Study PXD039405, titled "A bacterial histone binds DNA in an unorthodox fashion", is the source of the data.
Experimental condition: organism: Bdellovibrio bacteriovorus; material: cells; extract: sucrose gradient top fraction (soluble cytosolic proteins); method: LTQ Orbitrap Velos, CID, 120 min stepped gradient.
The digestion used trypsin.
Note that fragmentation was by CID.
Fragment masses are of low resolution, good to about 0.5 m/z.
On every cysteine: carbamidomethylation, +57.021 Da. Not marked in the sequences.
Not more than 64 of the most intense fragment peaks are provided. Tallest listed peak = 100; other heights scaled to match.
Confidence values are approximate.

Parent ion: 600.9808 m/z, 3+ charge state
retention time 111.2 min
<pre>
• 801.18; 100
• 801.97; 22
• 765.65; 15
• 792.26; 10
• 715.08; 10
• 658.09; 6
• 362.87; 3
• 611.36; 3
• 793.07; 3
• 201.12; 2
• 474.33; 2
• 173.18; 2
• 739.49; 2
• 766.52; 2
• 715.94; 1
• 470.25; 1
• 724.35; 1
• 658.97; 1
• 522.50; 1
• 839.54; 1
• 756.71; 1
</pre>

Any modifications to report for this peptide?
Negative.

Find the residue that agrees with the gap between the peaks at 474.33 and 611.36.
The observed gap, 137.03, agrees with the residue mass of histidine (H), 137.06.

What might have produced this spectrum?
- TVATNITNFDIHDIAR, secure

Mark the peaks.
474.33 y_4, 611.36 y_5 +H, 362.87 y_6++ +I, 658.09 y_11++, 715.08 y_12++ +N, 765.65 y_13++ +T, 801.18 y_14++ +A, 201.12 b_2 +TV, 173.18 a_2, 792.26 y_14-H2O++ or y_14-NH3++

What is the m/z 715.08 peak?
What appears at m/z 715.08 is y_12++, namely the last 12 residues (NITNFDIHDIAR), charge 2+.

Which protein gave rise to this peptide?
tRNA (guanine-N(1)-)-methyltransferase C-terminal domain-containing protein (B9G79_08565, A0A1Z3N812, Bdellovibrio bacteriovorus), residues 27 to 42.